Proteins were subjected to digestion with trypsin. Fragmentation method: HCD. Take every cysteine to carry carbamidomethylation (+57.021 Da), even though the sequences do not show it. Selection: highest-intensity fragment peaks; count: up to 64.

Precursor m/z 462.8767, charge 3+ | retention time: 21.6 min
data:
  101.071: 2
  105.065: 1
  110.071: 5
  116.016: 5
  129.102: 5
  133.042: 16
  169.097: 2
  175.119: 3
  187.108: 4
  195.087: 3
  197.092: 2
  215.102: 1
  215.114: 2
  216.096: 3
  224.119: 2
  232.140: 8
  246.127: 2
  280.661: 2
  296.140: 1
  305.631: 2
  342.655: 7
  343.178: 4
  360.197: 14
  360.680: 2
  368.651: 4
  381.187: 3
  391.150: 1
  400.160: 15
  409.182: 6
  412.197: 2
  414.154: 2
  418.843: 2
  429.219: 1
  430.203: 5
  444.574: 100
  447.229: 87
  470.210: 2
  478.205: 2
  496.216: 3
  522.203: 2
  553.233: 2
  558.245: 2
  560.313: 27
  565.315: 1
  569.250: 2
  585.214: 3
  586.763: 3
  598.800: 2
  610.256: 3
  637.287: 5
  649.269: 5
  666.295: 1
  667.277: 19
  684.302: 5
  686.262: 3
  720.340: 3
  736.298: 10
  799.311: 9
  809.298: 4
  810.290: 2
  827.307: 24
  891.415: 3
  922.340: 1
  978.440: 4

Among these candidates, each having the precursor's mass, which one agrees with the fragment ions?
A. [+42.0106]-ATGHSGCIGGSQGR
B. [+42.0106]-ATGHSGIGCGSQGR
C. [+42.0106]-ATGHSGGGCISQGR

The answer is C. Matched b and y ions by option: 14 for A, 14 for B and 21 for C.

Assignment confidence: 0.99
Annotated peaks: imm. Q = 101.07, imm. H = 110.07, imm. C(cam) = 133.04, y1 = 175.12, a2 = 187.11, int. GH = 195.09, b2-H2O = 197.09, b2 = 215.10, y2-NH3 = 215.11, int. SQ = 216.10, y4²⁺ = 224.12, y2 = 232.14, y5²⁺ = 280.66, b7²⁺ = 305.63, y3 = 360.20, a4 = 381.19, b4 = 409.18, b9²⁺ = 414.15, y4-H2O = 429.22, y4-NH3 = 430.20, y4 = 447.23, b5-H2O = 478.21, b5 = 496.22, b6 = 553.23, y5 = 560.31, y12²⁺ = 586.76, b7 = 610.26, y13²⁺ = 637.29, b8-H2O = 649.27, b8 = 667.28, y6 = 720.34, a9 = 799.31, b9-H2O = 809.30, b9 = 827.31, y9 = 891.42, y10 = 978.44